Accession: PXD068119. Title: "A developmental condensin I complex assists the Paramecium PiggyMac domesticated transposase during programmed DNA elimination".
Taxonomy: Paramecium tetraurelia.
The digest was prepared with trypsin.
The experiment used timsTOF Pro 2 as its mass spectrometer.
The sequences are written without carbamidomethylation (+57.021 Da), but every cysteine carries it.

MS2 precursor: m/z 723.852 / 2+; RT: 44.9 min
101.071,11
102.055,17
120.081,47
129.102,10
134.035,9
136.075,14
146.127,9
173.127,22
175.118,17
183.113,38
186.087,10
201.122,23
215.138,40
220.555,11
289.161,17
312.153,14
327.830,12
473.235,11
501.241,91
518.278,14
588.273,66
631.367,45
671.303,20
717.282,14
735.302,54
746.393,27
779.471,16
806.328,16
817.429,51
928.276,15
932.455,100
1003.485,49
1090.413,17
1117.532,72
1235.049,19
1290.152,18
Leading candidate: LSENADADLEEIK (0.99)
Molecular formula: C60H99N15O26
Calculated monoisotopic mass: 1445.6886 Da
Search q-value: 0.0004
Order not fixed by the main ion series: L1-S2, E10-K13
Assigned peaks:
101.071,11 ?
102.055,17 imm(E)
120.081,47 ?
129.102,10 y1-H2O
134.035,9 ?
136.075,14 ?
146.127,9 ?
173.127,22 a2
175.118,17 ?
183.113,38 b2-H2O
186.087,10 internal NA
201.122,23 b2
215.138,40 ?
220.555,11 ?
289.161,17 ?
312.153,14 b3-H2O
327.830,12 ?
473.235,11 ?
501.241,91 ?
518.278,14 y4
588.273,66 ?
631.367,45 y5
671.303,20 ?
717.282,14 ?
735.302,54 ?
746.393,27 y6
779.471,16 ?
806.328,16 ?
817.429,51 y7
928.276,15 ?
932.455,100 y8
1003.485,49 y9
1090.413,17 ?
1117.532,72 y10
1235.049,19 ?
1290.152,18 ?